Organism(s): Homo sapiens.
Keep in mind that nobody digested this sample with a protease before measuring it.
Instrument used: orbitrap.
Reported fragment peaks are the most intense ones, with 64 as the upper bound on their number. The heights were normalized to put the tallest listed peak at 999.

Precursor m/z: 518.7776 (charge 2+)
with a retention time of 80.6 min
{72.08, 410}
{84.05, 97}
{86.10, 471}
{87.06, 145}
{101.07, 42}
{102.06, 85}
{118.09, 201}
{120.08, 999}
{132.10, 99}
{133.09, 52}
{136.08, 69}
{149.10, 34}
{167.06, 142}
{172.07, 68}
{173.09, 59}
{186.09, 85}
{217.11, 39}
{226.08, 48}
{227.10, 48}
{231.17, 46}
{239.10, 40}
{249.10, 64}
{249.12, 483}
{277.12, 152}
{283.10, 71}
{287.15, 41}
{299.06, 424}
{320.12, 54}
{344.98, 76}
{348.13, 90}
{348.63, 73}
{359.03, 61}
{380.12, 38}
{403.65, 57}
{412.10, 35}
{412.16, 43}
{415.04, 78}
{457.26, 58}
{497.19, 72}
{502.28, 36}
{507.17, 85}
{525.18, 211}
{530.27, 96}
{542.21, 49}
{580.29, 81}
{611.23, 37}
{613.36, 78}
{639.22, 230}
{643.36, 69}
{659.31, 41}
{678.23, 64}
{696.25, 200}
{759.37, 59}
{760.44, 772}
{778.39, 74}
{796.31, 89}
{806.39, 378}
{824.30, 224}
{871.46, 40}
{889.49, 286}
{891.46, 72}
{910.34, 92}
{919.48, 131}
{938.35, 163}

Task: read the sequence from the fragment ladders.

For the precursor at m/z 518.7776 in charge state 2+, the neutral mass is 1035.541 Da.

Here is the y series, read from the C-terminus and starting from water plus a proton (19.018):
y1 118.09: +99.07 = V
y2 231.17: +113.08 = L/I
y4 457.26: +226.09 = a gap that may be E + P (this step gives no order)
y5 613.36: +156.10 = R
y6 760.44: +147.08 = F
y7 889.49: +129.05 = E
Gap between the last y ion and the whole peptide (MH+): 147.06 = F

The b series is read from the N-terminus and starts from a proton (1.007):
b2 277.12: +276.11 = a gap that may be E + F (this step gives no order)
b4 580.29: +303.17 = a gap that may be F + R (this step gives no order)
b6 806.39: +226.10 = a gap that may be E + P (this step gives no order)
b7 919.48: +113.09 = L/I
From the final b ion to the full peptide (MH+, water subtracted): 99.06 = V

From these steps alone: FEFR{226.10}LV. L = Leu or Ile.

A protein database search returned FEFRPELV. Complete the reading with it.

- PE: calculated 226.095, observed 226.10
Peptide mass: 1035.539 Da (calculated).

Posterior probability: 99%
Annotation:
ion	m/z
immonium V	72.08
immonium E-18	84.05
immonium L/I	86.10
immonium E	102.06
y(1)	118.09
immonium F	120.08
PE internal	227.10
y(2)	231.17
a(2)	249.12
b(2)	277.12
y(4)	457.26
EFRP internal	530.27
b(4)	580.29
y(5)	613.36
y(6)	760.44
a(6)	778.39
b(6)	806.39
y(7)-18	871.46
y(7)	889.49
b(7)	919.48